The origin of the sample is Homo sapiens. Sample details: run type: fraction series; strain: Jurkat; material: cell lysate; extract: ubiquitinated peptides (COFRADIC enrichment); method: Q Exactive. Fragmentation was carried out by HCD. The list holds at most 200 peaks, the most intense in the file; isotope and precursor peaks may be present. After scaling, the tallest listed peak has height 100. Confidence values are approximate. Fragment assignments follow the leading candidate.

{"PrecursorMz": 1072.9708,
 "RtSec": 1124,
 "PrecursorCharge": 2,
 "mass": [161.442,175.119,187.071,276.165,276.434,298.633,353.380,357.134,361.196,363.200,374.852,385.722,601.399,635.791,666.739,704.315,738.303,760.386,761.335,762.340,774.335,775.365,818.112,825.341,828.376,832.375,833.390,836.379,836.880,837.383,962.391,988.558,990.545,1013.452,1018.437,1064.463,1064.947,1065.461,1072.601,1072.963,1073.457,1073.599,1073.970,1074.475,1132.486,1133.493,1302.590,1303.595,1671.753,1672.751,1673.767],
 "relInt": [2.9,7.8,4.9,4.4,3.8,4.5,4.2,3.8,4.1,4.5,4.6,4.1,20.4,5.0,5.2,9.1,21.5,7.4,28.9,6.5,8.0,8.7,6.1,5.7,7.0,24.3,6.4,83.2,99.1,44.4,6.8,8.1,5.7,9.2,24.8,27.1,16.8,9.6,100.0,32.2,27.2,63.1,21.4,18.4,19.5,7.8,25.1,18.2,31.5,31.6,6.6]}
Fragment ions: 836.880 is y17++ isotope, 836.379 is y17++, 837.383 is y17++ 2nd isotope, 1072.963 is parent++, 1672.751 is y17 isotope, 1671.753 is y17, 761.335 is y7, 1073.457 is parent++ isotope, 1064.463 is parent-NH3++, 1302.590 is y13, 1018.437 is y10, 832.375 is y8, 1132.486 is y11, 1303.595 is y13 isotope, 1013.452 is b11, 704.315 is y6, 175.119 is y1, 1133.493 is y11 isotope, 1673.767 is y17 2nd isotope, 762.340 is y7 isotope, 825.341 is b9-H2O, 187.071 is int. GE, 363.200 is y3, 276.165 is y2
Sequence: GTGEEPGSQGLNGEAGPEDSTR
Certainty: fairly high
Alternative assignments: n/a
Mods: none | Bond coverage: 10 of 21 | Protein match: Protein phosphatase 1G (PPM1G, O15355) | Location: 176-197